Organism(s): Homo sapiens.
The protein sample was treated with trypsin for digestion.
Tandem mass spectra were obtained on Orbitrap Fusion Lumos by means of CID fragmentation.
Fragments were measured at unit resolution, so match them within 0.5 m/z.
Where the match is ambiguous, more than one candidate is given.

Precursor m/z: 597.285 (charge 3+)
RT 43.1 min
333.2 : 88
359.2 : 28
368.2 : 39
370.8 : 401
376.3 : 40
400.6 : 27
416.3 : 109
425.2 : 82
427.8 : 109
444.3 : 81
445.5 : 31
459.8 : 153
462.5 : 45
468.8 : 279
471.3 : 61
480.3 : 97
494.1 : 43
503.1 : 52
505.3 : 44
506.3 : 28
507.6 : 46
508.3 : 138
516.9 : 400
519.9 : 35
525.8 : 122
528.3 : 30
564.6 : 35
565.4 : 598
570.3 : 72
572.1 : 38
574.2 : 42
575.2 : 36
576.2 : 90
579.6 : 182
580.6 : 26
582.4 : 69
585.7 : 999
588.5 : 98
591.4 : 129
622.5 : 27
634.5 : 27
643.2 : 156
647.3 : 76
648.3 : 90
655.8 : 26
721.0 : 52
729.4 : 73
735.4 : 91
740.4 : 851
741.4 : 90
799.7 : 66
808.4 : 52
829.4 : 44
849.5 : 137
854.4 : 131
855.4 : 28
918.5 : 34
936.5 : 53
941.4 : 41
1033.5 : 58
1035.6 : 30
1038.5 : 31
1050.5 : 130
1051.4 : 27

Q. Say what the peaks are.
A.
333.2,y3
370.8,y6++
416.3,a2
425.2,b6++
427.8,y7++
444.3,b2
459.8,b7-H2O++
468.8,b7++
471.3,y8++
480.3,y4
516.9,b8-H2O++
525.8,b8++
528.3,y9++
565.4,b9-H2O++
591.4,b3
643.2,y5
648.3,b4
655.8,b10++
729.4,b11++
735.4,b5
740.4,y6
741.4,y6 isotope
808.4,b13++
849.5,b6
854.4,y7
855.4,y7 isotope
918.5,b7-H2O
936.5,b7
941.4,y8
1050.5,b8
1051.4,b8 isotope

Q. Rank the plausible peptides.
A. (tmt)-DVFGSNSNPYM(ox)GTR
Probability: 0.99
Alternatives: -